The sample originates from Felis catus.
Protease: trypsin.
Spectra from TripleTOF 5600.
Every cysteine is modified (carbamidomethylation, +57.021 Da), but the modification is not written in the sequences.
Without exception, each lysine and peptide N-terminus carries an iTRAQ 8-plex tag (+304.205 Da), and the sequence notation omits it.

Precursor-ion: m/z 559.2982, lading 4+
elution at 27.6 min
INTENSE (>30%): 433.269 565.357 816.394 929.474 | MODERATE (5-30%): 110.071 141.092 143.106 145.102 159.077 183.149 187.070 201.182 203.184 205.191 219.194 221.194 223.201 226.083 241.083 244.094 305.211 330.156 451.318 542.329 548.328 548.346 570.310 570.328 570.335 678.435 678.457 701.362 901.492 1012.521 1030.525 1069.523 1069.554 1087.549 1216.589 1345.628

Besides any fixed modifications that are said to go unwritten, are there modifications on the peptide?
No, there is none to report.

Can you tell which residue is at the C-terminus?
K, that is, lysine.

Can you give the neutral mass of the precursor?
It comes to 2233.164 Da, via (m/z − 1.00728) × 4.

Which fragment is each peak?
{"imm H": 110.071, "internal TG": 159.077, "internal GE": 187.070, "whole tag": 305.211, "b1": 433.269, "y1": 451.318, "a2": 542.329, "y2-17": 548.328, "y2": 565.357, "b2": 570.328, "y3": 678.435, "b3": 701.362, "b4": 816.394, "b5": 929.474, "b6-18": 1012.521, "b6": 1030.525, "b7": 1087.549, "b8": 1216.589, "b9": 1345.628}

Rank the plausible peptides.
1. QHMDITGEENPLNK	0.99